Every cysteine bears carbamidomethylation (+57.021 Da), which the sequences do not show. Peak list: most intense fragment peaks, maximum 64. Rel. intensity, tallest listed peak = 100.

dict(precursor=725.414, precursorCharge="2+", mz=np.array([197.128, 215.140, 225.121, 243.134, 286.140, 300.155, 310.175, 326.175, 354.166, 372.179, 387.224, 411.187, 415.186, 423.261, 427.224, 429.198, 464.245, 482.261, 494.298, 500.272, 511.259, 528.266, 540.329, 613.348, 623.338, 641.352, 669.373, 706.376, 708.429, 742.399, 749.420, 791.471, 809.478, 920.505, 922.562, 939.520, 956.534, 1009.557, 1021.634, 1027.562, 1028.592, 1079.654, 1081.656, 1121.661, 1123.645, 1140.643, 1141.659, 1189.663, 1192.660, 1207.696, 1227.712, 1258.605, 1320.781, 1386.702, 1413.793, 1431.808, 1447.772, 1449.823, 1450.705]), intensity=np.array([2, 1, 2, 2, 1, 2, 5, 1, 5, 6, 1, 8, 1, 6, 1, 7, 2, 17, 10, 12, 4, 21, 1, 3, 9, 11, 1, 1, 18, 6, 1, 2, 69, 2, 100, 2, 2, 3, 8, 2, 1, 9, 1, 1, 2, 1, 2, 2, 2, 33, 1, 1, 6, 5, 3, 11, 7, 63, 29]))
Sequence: ELEGVITK[+86.0368]AIYK
Est. probability: 90%
Alternative assignments: none
PTMs: hydroxyisobutyrylation on K8
Calculated monoisotopic mass: 1448.8126 Da
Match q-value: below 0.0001
Organism: Mus musculus
Precursor neutral mass: 1448.813 Da
Stretches of unproven order: Y11-K12
Annotation:
922.562 → y7
809.478 → y6
1449.823 → precursor
1207.696 → y10
528.266 → b5
708.429 → y5
500.272 → a5
641.352 → b6
494.298 → y4
623.338 → b6-H2O
1021.634 → y8
411.187 → b4-H2O
429.198 → b4
423.261 → y3
742.399 → b7
372.179 → b3
1320.781 → y11
310.175 → y2
354.166 → b3-H2O
1009.557 → b9-H2O
791.471 → y6-H2O
243.134 → b2
300.155 → int. LEG
1027.562 → b9
956.534 → b8
225.121 → b2-H2O
387.224 → int. TK[+86.0368]A
1140.643 → b10
286.140 → int. EGV
215.140 → a2

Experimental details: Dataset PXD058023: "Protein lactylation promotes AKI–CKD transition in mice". The sample originates from Mus musculus. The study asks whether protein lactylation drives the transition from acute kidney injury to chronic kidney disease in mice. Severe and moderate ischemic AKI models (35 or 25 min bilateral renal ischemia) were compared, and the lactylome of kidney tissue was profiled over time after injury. The sample: material: kidney. The protease here was trypsin. Acquisition was done on timsTOF Pro. Processing: isotope clusters collapsed and converted to charge 1; other peaks left as measured.